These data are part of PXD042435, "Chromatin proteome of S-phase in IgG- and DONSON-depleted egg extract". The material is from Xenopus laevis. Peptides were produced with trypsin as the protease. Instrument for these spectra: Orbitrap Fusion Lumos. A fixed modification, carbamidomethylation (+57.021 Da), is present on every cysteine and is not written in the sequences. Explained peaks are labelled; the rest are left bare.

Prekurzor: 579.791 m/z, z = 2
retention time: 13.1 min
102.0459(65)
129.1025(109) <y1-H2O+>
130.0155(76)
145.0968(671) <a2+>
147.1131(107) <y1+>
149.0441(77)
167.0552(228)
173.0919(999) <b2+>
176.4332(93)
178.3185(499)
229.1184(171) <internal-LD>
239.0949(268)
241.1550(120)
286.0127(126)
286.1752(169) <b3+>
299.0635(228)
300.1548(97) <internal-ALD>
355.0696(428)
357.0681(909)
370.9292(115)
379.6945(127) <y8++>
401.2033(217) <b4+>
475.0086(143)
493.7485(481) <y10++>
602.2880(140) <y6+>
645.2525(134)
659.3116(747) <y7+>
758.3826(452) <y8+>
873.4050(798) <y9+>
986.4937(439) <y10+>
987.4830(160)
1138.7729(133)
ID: TALDVGSHSGSK
Confidence: confident, 99%
Cleavages seen: 6 of 11 | Species: Xenopus laevis | Precursor neutral mass: 1157.567 Da | Order taken from the database: T1-A2, S7-S11